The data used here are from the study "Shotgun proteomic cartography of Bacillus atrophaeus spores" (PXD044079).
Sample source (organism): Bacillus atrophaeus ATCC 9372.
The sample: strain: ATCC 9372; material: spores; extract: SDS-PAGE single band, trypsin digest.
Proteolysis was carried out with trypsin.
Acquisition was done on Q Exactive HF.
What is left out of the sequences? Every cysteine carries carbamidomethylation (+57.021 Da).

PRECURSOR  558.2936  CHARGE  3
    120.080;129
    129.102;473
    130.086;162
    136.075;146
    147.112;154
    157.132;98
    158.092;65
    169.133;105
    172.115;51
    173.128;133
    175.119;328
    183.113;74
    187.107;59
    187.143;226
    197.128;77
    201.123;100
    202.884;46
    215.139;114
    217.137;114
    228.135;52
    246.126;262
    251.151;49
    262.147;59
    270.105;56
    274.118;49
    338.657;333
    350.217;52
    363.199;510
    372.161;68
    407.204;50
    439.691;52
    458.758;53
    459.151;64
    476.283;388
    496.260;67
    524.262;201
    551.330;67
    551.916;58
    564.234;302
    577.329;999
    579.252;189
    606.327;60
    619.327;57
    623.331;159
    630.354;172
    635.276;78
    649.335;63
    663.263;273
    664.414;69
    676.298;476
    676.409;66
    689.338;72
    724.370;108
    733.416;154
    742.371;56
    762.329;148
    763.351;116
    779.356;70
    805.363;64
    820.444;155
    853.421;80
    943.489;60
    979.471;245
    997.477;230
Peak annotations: y(1) at 175.12, y(2) at 262.15, y(3) at 363.20, y(4) at 476.28, y(5) at 577.33, y(6) at 676.41, y(7) at 733.42, y(8) at 820.44, b(2) at 274.12, b(4) at 524.26, b(5) at 623.33, b(6) at 724.37, b(7) at 853.42, b(9) at 997.48, y(1)-NH3 at 158.09, b(9)-H2O at 979.47, a(2) at 246.13, int. VT-CO at 173.13, int. VT-H2O at 183.11, int. TL-CO at 187.14, int. TL-H2O at 197.13, int. VT at 201.12, int. TL at 215.14, int. LH at 251.15, int. LHV at 350.22
Match: CILHVTESGVTLTSR (prob. 0.99)
Chemical formula: C70H121N21O24S | Theoretical neutral mass: 1671.8614 Da | Error: -1.5 ppm | Bond coverage: 12 of 14 | Source protein: DNA ligase (ATP) (ligD, A0ABM5LVD2) | Taxon: Bacillus atrophaeus | Observed mass: 1671.859 Da